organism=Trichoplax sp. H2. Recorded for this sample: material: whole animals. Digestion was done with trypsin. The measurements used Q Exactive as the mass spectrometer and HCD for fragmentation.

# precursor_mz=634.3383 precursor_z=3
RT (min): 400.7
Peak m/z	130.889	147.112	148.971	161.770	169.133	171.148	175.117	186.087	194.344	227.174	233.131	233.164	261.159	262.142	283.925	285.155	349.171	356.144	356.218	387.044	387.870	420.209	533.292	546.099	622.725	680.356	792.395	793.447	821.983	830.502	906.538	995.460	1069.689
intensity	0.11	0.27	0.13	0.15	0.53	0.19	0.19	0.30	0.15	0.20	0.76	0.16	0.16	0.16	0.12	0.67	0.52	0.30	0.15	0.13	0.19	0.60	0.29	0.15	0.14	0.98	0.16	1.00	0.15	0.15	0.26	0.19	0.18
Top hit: VGQPEEVANAILFLASDK - very strong
Mods: none
Precursor error: -0.6 ppm
Bond coverage: 9 of 17
Neutral mass: 1899.993 Da
Ion assignments:
147.112,y1
186.087,internal GQ
227.174,internal IL
233.164,internal LF-CO
261.159,internal LF
262.142,y2
285.155,b3
349.171,y3
356.144,internal PEE
420.209,y4
533.292,y5
680.356,y6
792.395,b8-H2O
793.447,y7
906.538,y8